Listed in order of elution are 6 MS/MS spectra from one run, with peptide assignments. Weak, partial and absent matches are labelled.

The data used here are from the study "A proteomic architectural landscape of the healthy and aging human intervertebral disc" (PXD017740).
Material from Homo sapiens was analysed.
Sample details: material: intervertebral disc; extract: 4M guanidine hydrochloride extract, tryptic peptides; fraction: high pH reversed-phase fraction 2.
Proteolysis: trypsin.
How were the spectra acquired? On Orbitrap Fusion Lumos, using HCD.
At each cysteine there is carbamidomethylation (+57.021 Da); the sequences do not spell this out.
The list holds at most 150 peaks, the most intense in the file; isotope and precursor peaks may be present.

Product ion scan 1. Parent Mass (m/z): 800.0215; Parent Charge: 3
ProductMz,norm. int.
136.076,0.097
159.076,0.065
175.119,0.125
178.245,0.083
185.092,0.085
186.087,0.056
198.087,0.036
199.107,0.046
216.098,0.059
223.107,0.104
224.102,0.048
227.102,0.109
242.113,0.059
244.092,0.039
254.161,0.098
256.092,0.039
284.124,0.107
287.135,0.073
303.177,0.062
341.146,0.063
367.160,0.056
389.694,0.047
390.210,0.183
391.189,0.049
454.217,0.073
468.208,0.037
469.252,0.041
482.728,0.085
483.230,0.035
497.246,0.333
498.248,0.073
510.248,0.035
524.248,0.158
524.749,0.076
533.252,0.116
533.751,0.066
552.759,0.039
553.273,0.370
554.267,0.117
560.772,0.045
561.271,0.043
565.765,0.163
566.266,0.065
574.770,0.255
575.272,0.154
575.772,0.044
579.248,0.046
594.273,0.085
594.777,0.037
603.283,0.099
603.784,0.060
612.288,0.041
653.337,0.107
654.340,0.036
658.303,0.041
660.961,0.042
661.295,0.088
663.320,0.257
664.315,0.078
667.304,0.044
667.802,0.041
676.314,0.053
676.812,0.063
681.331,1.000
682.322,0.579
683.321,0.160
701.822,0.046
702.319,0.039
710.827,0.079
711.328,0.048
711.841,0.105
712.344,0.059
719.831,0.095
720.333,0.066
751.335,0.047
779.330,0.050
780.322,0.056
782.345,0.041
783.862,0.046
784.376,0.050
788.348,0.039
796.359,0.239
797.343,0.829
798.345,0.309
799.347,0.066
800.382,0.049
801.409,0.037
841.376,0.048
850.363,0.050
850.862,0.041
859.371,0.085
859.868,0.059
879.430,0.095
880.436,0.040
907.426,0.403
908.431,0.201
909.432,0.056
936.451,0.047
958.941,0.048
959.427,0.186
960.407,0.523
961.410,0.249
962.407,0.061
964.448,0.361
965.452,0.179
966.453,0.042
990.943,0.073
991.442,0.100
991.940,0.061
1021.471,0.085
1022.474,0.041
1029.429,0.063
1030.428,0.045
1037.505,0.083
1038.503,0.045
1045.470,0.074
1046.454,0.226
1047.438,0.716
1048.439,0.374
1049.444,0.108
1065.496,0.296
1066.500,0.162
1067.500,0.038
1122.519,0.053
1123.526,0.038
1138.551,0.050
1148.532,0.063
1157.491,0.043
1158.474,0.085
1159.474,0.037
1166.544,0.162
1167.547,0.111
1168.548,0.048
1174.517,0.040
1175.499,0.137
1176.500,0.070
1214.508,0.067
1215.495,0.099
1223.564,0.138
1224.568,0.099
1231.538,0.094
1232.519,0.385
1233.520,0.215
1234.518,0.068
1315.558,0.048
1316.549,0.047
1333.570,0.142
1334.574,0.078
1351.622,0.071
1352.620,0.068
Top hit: RPGGEPSPEGTTGQSYN[+0.9840]Q[+0.9840]YSQR
Match probability: 98%
Also possible: none
Ions assigned: Y immonium = 136.076, int(GT) = 159.076, y1 = 175.119, int(PS) = 185.092, int(GQ) = 186.087, int(QS-H2O) = 198.087, int(EP-CO) = 199.107, int(QS) = 216.098, int(EP) = 227.102, int(GGE) = 244.092, b2 = 254.161, int(GEP) = 284.124, int(TGQ) = 287.135, y2 = 303.177, int(PGGE) = 341.146, b8++ = 389.694, y3 = 390.210, b9++ = 454.217, int(PSPEG) = 468.208, a5 = 469.252, b10++ = 482.728, b10++ 13C = 483.230, b5 = 497.246, b5 13C = 498.248, b11-H2O++ = 524.248, b11-H2O++ 13C = 524.749, b11++ = 533.252, b11++ 13C = 533.751, y4 = 553.273, b12-H2O++ = 574.770, b12-H2O++ 13C = 575.272, b12-H2O++ 13C2 = 575.772, y9-H2O++ = 579.248, b13-H2O++ = 603.283, b13-H2O++ 13C = 603.784, b13++ = 612.288, a7 = 653.337, a7 13C = 654.340, b7-H2O = 663.320, b14-H2O++ = 667.304, b14-H2O++ 13C = 667.802, b14++ = 676.314, b14++ 13C = 676.812, b7 = 681.331, y5 = 682.322, y5 13C = 683.321, b15-H2O++ = 710.827, b15-H2O++ 13C = 711.328, b15++ = 719.831, b15++ 13C = 720.333, y6-H2O = 779.330, y6-NH3 = 780.322, y6 = 797.343, y6 13C = 798.345, y6 13C2 = 799.347, b17-NH3++ = 850.363, b17-NH3++ 13C = 850.862, y15++ = 859.371, y15++ 13C = 859.868, a9 = 879.430, a9 13C = 880.436, b9 = 907.426, b9 13C = 908.431, b9 13C2 = 909.432, a10 = 936.451, y7 = 960.407, y7 13C = 961.410, y7 13C2 = 962.407, b10 = 964.448, b10 13C = 965.452, b10 13C2 = 966.453, y8-H2O = 1029.429, y8-H2O 13C = 1030.428, a11 = 1037.505, a11 13C = 1038.503, y8 = 1047.438, y8 13C = 1048.439, y8 13C2 = 1049.444, b11 = 1065.496, b11 13C = 1066.500, b11 13C2 = 1067.500, a12 = 1138.551, b12-H2O = 1148.532, y9-H2O = 1157.491, y9-NH3 = 1158.474, y9-NH3 13C = 1159.474, b12 = 1166.544, b12 13C = 1167.547, b12 13C2 = 1168.548, y9 = 1175.499, y9 13C = 1176.500, y10-H2O = 1214.508, y10-NH3 = 1215.495, b13 = 1223.564, b13 13C = 1224.568, y10 = 1232.519, y10 13C = 1233.520, y10 13C2 = 1234.518, y11-H2O = 1315.558, y11 = 1333.570, y11 13C = 1334.574, b14 = 1351.622, b14 13C = 1352.620

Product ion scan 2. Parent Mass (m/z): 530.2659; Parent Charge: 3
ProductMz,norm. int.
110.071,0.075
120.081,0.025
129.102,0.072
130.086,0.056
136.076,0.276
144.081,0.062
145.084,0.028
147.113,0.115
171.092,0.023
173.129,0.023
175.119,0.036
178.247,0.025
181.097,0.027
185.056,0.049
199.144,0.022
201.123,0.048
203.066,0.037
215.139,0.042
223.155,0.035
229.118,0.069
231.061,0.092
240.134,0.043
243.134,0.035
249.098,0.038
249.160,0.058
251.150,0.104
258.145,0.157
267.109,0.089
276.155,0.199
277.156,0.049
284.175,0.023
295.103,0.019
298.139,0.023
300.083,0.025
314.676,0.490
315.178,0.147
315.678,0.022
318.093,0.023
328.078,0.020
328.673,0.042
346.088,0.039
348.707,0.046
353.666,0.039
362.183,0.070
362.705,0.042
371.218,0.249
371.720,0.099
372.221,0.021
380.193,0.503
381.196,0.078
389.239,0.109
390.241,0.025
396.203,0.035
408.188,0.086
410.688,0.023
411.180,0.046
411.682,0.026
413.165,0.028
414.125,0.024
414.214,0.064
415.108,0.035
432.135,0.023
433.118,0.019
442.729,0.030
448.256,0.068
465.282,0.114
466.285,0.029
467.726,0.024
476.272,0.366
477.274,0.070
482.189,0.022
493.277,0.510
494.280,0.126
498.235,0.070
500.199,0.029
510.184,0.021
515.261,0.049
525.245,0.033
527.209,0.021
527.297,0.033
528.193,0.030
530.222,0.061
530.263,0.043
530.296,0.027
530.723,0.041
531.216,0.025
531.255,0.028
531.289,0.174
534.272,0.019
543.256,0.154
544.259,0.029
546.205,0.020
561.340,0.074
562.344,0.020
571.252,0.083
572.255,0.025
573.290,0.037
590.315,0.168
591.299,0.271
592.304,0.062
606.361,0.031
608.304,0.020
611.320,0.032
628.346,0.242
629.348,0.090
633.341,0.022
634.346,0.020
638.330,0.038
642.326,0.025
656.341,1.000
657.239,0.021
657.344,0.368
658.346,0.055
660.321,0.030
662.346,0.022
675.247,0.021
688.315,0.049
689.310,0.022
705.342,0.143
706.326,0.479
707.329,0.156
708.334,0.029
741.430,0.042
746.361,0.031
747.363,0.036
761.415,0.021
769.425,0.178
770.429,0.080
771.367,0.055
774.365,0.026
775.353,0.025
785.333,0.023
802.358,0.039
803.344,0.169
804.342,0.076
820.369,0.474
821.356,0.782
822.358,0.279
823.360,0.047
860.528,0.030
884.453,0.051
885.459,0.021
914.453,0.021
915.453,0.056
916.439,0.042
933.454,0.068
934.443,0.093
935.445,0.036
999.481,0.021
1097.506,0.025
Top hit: LEHLYLN[+0.9840]NN[+0.9840]SIEK
Match probability: 80%
Also possible: LEHLYLN[+0.9840]N[+0.9840]NSIEK 10%
The site of the modification is ambiguous.
Ions assigned (top candidate): H immonium = 110.071, y1-H2O = 129.102, y1-NH3 = 130.086, Y immonium = 136.076, y1 = 147.113, int(SI-CO) = 173.129, int(N[+0.9840]S-H2O) = 185.056, int(SI) = 201.123, int(N[+0.9840]S) = 203.066, a2 = 215.139, int(HL-CO) = 223.155, int(LN[+0.9840]) = 229.118, b2 = 243.134, int(EH-H2O) = 249.098, int(LY-CO) = 249.160, int(HL) = 251.150, y2-H2O = 258.145, int(EH) = 267.109, y2 = 276.155, int(LY) = 277.156, b5++ = 328.673, b3-H2O = 362.183, b3 = 380.193, b3 13C = 381.196, y3 = 389.239, int(LYL) = 390.241, y7++ = 410.688, int(HLY) = 414.214, int(N[+0.9840]NN[+0.9840]S) = 432.135, b7++ = 442.729, a4 = 465.282, a4 13C = 466.285, y4 = 476.272, y4 13C = 477.274, b4 = 493.277, b4 13C = 494.280, int(HLYL) = 527.297, prec+++ = 530.263, int(EHLY) = 543.256, int(EHLY) 13C = 544.259, y5-H2O = 573.290, y5 = 591.299, y5 13C = 592.304, a5 = 628.346, a5 13C = 629.348, b5-H2O = 638.330, b5 = 656.341, b5 13C = 657.344, b5 13C2 = 658.346, y6-NH3 = 688.315, y6 = 705.342, a6 = 741.430, b6 = 769.425, b6 13C = 770.429, y7-H2O = 802.358, y7-NH3 = 803.344, y7-NH3 13C = 804.342, y7 = 820.369, b7 = 884.453, b7 13C = 885.459, y8 = 933.454

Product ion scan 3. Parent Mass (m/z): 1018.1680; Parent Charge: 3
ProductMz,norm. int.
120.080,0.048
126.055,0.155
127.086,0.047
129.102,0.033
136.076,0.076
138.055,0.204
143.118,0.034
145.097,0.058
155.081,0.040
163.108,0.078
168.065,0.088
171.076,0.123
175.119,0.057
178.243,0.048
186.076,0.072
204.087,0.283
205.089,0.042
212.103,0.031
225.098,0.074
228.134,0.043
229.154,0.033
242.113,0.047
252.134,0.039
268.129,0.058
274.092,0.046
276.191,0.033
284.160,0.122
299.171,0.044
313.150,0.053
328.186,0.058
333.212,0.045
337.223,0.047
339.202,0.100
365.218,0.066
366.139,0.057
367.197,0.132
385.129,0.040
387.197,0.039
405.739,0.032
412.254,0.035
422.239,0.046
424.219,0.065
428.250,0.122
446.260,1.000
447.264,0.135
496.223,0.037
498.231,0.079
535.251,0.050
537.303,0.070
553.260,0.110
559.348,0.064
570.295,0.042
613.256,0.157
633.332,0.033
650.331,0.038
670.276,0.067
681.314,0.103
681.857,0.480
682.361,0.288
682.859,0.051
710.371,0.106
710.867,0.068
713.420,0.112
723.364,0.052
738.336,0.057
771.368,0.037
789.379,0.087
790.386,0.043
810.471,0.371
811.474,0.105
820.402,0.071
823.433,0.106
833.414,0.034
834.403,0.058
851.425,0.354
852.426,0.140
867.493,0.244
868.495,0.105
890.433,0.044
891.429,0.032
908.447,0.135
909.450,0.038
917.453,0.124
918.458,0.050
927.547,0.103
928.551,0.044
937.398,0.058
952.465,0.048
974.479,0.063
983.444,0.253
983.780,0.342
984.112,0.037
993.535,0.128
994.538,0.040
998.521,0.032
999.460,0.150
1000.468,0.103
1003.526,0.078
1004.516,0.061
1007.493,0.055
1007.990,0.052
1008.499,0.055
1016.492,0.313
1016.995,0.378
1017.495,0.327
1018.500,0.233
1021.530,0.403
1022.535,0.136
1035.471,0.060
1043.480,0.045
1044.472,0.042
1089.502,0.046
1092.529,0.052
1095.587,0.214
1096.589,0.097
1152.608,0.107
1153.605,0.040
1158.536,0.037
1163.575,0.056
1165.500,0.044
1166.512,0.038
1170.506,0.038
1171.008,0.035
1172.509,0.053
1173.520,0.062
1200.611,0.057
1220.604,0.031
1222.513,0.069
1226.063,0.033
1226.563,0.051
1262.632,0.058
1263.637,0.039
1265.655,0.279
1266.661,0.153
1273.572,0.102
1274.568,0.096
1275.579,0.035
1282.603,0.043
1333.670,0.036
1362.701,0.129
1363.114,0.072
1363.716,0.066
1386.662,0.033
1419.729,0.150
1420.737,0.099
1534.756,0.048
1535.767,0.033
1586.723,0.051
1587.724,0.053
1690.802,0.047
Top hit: no peptide assigned

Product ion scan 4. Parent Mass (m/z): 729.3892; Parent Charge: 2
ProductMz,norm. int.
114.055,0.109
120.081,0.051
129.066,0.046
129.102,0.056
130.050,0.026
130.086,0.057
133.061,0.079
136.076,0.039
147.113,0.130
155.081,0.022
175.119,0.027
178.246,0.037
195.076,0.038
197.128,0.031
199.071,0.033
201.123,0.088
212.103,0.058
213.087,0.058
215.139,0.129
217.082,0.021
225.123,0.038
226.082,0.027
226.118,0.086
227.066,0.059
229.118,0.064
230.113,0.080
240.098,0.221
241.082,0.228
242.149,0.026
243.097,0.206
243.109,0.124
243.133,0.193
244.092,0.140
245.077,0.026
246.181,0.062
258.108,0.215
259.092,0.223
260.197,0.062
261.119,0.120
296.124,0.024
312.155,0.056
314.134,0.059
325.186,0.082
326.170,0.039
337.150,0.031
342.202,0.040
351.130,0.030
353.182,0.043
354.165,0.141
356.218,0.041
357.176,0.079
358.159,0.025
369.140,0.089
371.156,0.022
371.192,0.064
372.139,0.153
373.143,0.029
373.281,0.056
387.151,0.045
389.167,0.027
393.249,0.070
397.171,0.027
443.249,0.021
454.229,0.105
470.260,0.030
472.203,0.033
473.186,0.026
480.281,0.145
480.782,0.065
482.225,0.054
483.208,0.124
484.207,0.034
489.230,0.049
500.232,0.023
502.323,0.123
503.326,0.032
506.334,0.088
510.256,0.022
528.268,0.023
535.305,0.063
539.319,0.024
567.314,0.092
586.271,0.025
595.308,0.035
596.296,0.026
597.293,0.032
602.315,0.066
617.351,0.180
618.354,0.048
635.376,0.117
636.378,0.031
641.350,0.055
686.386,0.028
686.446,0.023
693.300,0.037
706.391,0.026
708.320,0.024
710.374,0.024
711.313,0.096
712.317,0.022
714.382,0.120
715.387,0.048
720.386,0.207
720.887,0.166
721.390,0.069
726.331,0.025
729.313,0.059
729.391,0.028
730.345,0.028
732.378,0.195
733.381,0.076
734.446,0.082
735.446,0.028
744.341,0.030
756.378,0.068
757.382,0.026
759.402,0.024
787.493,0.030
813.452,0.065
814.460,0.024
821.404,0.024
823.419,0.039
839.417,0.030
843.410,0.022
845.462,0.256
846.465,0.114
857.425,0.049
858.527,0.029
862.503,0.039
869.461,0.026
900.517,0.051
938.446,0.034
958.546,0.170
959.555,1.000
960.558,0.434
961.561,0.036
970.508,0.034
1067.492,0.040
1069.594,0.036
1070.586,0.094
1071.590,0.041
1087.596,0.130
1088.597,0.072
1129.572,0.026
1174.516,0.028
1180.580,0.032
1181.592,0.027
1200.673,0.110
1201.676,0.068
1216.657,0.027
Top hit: QELELLN[+0.9840]N[+0.9840]ELLK
Match probability: 99%
Also possible: none
Ions assigned: y1-H2O = 129.102, y1-NH3 = 130.086, y1 = 147.113, a2 = 230.113, b2-H2O = 240.098, b2-NH3 = 241.082, b2 = 258.108, y2 = 260.197, int(LLN[+0.9840]) = 342.202, b3-H2O = 353.182, b3-NH3 = 354.165, int(LEL) = 356.218, int(N[+0.9840]EL) = 358.159, b3 = 371.192, y3 = 373.281, int(LN[+0.9840]N[+0.9840]E) = 473.186, b4-H2O = 482.225, b4-NH3 = 483.208, b4-NH3 13C = 484.207, b4 = 500.232, y4 = 502.323, y4 13C = 503.326, b5-H2O = 595.308, b5-NH3 = 596.296, y5 = 617.351, y5 13C = 618.354, prec-H2O++ = 720.386, prec-H2O++ 13C = 720.887, prec-H2O++ 13C2 = 721.390, prec++ = 729.391, y6 = 732.378, y6 13C = 733.381, b7-H2O = 823.419, y7 = 845.462, y7 13C = 846.465, b8-H2O = 938.446, y8 = 958.546, b9-H2O = 1067.492, y9 = 1087.596, y9 13C = 1088.597, b10-H2O = 1180.580, b10-H2O 13C = 1181.592, y10 = 1200.673, y10 13C = 1201.676

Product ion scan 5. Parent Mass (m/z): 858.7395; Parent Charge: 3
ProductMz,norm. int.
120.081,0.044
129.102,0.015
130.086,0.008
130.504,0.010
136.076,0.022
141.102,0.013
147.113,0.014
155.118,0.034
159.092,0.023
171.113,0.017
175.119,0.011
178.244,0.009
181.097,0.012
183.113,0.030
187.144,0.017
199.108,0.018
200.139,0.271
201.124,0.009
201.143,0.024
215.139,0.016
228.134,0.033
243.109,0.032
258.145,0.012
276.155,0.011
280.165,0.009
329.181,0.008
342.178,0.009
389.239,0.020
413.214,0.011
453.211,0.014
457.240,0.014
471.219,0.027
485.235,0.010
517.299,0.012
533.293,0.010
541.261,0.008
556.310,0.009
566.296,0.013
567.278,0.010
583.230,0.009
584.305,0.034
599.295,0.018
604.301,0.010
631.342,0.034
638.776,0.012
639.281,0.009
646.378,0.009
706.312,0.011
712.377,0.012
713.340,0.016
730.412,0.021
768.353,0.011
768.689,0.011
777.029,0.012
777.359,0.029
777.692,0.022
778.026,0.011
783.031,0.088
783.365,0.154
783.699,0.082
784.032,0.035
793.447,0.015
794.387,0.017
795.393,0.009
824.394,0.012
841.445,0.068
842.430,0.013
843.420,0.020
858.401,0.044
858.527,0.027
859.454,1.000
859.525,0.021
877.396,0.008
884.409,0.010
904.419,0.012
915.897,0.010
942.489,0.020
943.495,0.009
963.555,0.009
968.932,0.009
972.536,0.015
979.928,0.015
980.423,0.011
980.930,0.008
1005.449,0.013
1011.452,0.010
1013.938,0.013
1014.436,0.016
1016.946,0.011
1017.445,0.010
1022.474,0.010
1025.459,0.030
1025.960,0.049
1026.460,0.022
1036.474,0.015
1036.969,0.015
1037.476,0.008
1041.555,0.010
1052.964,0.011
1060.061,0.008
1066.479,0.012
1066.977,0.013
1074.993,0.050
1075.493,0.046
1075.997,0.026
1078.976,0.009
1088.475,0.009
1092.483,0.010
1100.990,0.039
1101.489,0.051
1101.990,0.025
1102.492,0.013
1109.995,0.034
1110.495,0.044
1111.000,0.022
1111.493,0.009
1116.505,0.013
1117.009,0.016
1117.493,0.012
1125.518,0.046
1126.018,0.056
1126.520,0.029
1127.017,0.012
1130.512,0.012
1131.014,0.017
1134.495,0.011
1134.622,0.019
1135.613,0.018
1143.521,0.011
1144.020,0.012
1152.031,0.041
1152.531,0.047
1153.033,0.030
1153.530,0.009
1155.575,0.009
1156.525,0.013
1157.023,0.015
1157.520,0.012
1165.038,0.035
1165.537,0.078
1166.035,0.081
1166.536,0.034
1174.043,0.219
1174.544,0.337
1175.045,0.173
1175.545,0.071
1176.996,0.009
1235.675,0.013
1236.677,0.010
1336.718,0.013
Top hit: NIPTVNENLENYYLEVNQLEK and a calcium ion in place of two protons (+37.947 Da), position not fixed by the fragments
Match probability: 90%
Also possible: none
Ions assigned: y1-H2O = 129.102, y1-NH3 = 130.086, Y immonium = 136.076, y1 = 147.113, int(PT-CO) = 171.113, int(PT-H2O) = 181.097, int(TV-H2O) = 183.113, int(PT) = 199.108, a2 = 200.139, int(TV) = 201.124, a2 13C = 201.143, b2 = 228.134, int(NQ) = 243.109, y2-H2O = 258.145, y2 = 276.155, int(VNQ) = 342.178, y3 = 389.239, int(NENL) = 471.219, int(NQLE) = 485.235, y4 = 517.299, int(PTVNE) = 541.261, y5 = 631.342, y6 = 730.412, y19+++ = 783.031, y19+++ 13C = 783.365, y19+++ 13C2 = 783.699, y19+++ 13C3 = 784.032, y7-H2O = 841.445, y7-NH3 = 842.430, y8 = 972.536, y16-NH3++ = 1016.946, y16-NH3++ 13C = 1017.445, y16++ = 1025.459, y16++ 13C = 1025.960, y16++ 13C2 = 1026.460, y17-NH3++ = 1066.479, y17-NH3++ 13C = 1066.977, y17++ = 1074.993, y17++ 13C = 1075.493, y17++ 13C2 = 1075.997, y18-H2O++ = 1116.505, y18-H2O++ 13C = 1117.009, y18++ = 1125.518, y18++ 13C = 1126.018, y18++ 13C2 = 1126.520, y18++ 13C3 = 1127.017, y19-H2O++ = 1165.038, y19-NH3++ = 1165.537, y19-NH3++ 13C = 1166.035, y19-NH3++ 13C2 = 1166.536, y19++ = 1174.043, y19++ 13C = 1174.544, y19++ 13C2 = 1175.045, y19++ 13C3 = 1175.545

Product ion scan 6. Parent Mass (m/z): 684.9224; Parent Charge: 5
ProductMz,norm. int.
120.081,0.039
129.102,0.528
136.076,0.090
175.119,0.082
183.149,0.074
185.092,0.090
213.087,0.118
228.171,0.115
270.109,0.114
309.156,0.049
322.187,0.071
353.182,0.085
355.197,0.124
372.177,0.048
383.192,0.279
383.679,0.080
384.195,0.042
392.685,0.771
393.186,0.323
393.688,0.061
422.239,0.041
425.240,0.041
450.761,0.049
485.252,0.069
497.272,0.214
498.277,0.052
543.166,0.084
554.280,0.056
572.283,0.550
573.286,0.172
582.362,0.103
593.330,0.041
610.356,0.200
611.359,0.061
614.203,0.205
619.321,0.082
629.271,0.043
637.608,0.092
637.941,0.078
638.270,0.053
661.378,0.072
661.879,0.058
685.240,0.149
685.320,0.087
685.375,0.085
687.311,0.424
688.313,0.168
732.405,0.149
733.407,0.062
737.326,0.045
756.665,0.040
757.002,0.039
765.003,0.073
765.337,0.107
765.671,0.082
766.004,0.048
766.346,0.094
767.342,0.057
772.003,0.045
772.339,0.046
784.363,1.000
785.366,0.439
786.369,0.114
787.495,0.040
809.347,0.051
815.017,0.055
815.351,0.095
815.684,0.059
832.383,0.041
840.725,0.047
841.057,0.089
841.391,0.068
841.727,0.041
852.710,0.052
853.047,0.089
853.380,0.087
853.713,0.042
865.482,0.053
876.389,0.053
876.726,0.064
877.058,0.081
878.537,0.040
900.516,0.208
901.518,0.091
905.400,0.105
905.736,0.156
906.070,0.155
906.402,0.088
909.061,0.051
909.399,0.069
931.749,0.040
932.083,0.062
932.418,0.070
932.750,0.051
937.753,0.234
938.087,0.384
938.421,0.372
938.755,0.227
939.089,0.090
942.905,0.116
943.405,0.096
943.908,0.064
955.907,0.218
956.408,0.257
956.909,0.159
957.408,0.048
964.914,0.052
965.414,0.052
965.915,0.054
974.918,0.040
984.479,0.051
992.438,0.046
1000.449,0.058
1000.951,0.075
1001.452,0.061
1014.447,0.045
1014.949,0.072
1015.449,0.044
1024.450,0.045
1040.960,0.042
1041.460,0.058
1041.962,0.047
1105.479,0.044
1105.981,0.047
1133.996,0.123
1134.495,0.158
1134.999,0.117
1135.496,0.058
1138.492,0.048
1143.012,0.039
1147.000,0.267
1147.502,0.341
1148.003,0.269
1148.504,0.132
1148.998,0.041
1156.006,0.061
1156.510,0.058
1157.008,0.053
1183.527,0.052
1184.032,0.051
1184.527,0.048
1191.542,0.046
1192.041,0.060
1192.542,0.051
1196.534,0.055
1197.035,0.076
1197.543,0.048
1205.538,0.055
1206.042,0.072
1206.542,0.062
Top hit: KVPDGLPSALEQLYMEHNNVYTVPDSYFR and a calcium ion in place of two protons (+37.947 Da), position not fixed by the fragments
Match probability: 90%
Also possible: none
Ions assigned: F immonium = 120.081, Y immonium = 136.076, y1 = 175.119, int(PS) = 185.092, int(PD) = 213.087, b2 = 228.171, int(PDG) = 270.109, y2 = 322.187, int(GLPS) = 355.197, int(PDGL) = 383.192, y6-H2O++ = 383.679, int(PDGL) 13C = 384.195, y6++ = 392.685, y6++ 13C = 393.186, y6++ 13C2 = 393.688, b4-H2O = 422.239, y3 = 485.252, b5 = 497.272, b5 13C = 498.277, y4 = 572.283, y4 13C = 573.286, a6 = 582.362, b6-NH3 = 593.330, b6 = 610.356, b6 13C = 611.359, y5 = 687.311, y5 13C = 688.313, y6 = 784.363, y6 13C = 785.366, y6 13C2 = 786.369, y19+++ = 815.017, y19+++ 13C = 815.351, y19+++ 13C2 = 815.684, b15-NH3++ = 832.383, y20+++ = 852.710, y20+++ 13C = 853.047, y20+++ 13C2 = 853.380, y20+++ 13C3 = 853.713, b9 = 865.482, y21+++ = 876.389, y21+++ 13C = 876.726, y21+++ 13C2 = 877.058, y22+++ = 905.400, y22+++ 13C = 905.736, y22+++ 13C2 = 906.070, y22+++ 13C3 = 906.402, y23+++ = 937.753, y23+++ 13C = 938.087, y23+++ 13C2 = 938.421, y23+++ 13C3 = 938.755, y8 = 984.479